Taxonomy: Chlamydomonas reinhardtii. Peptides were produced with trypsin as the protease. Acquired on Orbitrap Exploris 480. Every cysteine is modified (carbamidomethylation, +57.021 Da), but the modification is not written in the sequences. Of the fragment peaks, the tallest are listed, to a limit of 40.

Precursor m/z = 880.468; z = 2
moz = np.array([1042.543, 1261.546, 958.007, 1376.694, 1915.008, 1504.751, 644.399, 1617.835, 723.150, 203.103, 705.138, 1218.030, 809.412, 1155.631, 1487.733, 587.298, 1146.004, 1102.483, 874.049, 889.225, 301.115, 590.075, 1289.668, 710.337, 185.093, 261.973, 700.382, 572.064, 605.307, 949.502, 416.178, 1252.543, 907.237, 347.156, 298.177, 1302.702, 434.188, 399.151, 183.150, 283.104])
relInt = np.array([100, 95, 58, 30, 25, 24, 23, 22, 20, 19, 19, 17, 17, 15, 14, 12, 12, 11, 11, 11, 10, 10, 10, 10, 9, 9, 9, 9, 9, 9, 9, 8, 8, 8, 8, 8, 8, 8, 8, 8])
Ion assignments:
mz,ion
399.151,int PGED
587.298,b5-H2O
605.307,b5
644.399,y6
700.382,b6-H2O
1042.543,y10
1155.631,y11
1302.702,y12
Match: GLTWFIPGEDPTLVSK
Reliability: 90%
Elemental formula: C83H126N18O24 | Monoisotopic mass: 1758.9192 Da | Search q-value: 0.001 | From protein: AAA+ ATPase domain-containing protein (CHLRE_17g720050v5, A8J6C7)